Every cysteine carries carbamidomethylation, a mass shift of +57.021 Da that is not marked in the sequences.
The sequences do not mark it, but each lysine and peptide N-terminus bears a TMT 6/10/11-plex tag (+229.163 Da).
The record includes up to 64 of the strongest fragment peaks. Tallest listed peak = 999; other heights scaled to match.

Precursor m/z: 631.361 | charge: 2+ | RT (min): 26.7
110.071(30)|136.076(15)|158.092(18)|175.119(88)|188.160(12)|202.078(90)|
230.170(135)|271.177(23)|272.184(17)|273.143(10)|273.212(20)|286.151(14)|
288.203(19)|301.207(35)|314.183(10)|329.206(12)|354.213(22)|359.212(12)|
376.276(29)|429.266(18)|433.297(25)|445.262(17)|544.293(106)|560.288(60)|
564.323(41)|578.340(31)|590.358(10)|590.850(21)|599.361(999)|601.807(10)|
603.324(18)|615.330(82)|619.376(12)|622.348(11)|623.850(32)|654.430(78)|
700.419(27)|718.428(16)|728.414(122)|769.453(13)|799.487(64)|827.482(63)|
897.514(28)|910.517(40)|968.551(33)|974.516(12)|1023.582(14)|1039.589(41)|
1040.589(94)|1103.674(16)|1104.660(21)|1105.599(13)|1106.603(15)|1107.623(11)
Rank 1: AQDAIVM[+15.9949]LR
Chance of being right: 99%
Modified residues: oxidation on M7
Chemical formula: C51[13C]4H97N14[15N]O16S
Calculated monoisotopic mass: 1260.7063 Da
Backbone bonds with an ion: 8 of 8
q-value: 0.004
Residues the ladder does not order: none
Fragment assignments: 158.092 = y1-NH3; 175.119 = y1; 230.170 = intact tag; 271.177 = y2-NH3; 273.212 = a1; 288.203 = y2; 301.207 = b1; 429.266 = b2; 544.293 = b3; 599.361 = p-CH4SO²⁺; 615.330 = b4; 654.430 = y6-CH4SO; 700.419 = a5; 718.428 = y6; 728.414 = b5; 769.453 = y7-CH4SO; 799.487 = a6; 827.482 = b6; 897.514 = y8-CH4SO; 910.517 = b7-CH4SO; 974.516 = b7

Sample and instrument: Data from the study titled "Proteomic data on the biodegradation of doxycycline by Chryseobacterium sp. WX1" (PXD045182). This one is from Chryseobacterium sp. P567. Recorded for this sample: strain: WX1; material: cells; time: 24 h; medium: doxycycline degradation medium. Protein digestion was performed with trypsin. MS/MS on Orbitrap Exploris 480, fragmentation by HCD.